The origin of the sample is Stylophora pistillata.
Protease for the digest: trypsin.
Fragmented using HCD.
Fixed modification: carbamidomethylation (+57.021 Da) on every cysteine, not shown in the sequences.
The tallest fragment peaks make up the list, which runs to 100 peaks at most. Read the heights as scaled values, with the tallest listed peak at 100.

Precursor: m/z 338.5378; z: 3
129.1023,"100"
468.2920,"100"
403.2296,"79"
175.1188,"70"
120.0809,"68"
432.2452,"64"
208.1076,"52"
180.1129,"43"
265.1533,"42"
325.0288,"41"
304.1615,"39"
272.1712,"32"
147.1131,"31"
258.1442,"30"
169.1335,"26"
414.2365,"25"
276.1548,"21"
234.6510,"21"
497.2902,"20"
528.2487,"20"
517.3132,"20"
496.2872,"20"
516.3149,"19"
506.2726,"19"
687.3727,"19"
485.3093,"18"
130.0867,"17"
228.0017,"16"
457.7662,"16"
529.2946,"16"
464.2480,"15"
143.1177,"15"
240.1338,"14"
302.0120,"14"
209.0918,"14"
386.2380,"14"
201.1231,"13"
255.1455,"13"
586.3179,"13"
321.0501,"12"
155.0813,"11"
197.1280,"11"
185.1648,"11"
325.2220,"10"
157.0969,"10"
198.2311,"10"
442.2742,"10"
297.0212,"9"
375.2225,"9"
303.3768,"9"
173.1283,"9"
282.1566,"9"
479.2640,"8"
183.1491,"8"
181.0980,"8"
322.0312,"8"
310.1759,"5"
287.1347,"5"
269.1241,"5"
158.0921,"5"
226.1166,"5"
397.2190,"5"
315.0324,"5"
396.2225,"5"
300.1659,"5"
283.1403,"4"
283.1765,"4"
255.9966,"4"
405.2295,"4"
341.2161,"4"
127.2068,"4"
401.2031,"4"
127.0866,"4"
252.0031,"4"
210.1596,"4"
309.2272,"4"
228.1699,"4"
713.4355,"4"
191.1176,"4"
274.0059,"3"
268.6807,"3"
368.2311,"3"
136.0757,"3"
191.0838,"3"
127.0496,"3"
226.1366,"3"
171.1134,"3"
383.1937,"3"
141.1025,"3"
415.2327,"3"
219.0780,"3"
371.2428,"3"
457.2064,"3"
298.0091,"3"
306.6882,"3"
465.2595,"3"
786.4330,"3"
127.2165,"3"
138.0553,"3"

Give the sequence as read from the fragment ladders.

Precursor (3+) at m/z 338.5378: neutral mass 1012.592 Da.

For the y series, read from the C-terminus and start from water plus a proton (19.018):
y1 147.1131: +128.0953 = K
y2 276.1548: +129.0417 = E
y3 375.2225: +99.0677 = V
y4 432.2452: +57.0227 = G
y5 529.2946: +97.0494 = P
y6 586.3179: +57.0233 = G
y7 687.3727: +101.0548 = T
y8 786.4330: +99.0603 = V
Going from the last y ion to the whole peptide (MH+): 227.17 = a gap that could be K + V

The b-ion series, read from the N-terminus, with a start of 1.007 (one proton):
b2 228.1699: +227.1626 = a gap that could be K + V
b 485.3093: +257.1394 = a gap that could be E + K, or R + T

These steps get as far as [gap 227.1626]VTGPGVEK, leaving the gaps open.

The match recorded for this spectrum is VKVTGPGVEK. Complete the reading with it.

227.1626 Da is VK, whose residues add up to 227.163.
Its calculated mass is 1012.592 Da, and the precursor gives 1012.592.

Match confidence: confident
Annotated peaks: {"y1-H2O": 129.1023, "y1-NH3": 130.0867, "y1": 147.1131, "b2-H2O": 210.1596, "b2": 228.1699, "y2-H2O": 258.1442, "y5^2": 265.1533, "y2": 276.1548, "b3-H2O": 309.2272, "y3": 375.2225, "internal-PGVE": 383.1937, "internal-KVTG": 386.2380, "y4-H2O": 414.2365, "y4": 432.2452, "y9^2": 457.7662, "b5": 485.3093, "y5": 529.2946, "y6": 586.3179, "y7": 687.3727, "y8": 786.4330}
Another precursor seems to contribute: GNKPVLVER, charge 3, m/z 337.87; its peaks: y1 175.1188, b3 300.1659, y2 304.1615, b4 397.2190, y3 403.2296, b5 496.2872, y4 516.3149